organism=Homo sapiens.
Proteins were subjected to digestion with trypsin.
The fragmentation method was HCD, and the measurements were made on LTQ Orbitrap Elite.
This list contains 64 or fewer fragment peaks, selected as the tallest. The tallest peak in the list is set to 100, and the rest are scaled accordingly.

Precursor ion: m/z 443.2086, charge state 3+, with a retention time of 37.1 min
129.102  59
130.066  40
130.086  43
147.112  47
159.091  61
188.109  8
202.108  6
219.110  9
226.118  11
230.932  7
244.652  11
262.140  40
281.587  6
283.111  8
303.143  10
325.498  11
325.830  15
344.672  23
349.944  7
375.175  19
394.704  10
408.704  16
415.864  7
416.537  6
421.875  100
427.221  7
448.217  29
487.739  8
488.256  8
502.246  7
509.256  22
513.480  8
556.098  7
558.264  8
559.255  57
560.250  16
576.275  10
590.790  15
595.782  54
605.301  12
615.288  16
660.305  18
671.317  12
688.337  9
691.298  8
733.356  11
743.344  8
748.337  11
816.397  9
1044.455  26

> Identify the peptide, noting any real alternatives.
M(ox)YRIGDQWDK
Probability correct: 0.99

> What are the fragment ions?
mz,ion
147.112,y(1)
262.140,y(2)
448.217,y(3)
576.275,y(4)
691.298,y(5)
509.256,y(8)(2+)
590.790,y(9)(2+)
129.102,y(1)-H2O
130.086,y(1)-NH3
558.264,y(4)-H2O
559.255,y(4)-NH3
688.337,b(6)-CH4SO
816.397,b(7)-CH4SO
283.111,a(2)
421.875,precursor-CH4SO(3+)
159.091,immonium W

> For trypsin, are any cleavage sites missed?
The count is 1, after R3.

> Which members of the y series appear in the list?
y1, y2, y3, y4, y5, y8 and y9.

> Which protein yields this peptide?
Fibronectin (FN1, P02751), residues 477 to 486.

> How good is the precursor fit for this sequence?
theoretical_mz=443.2082; error=+1.0 ppm.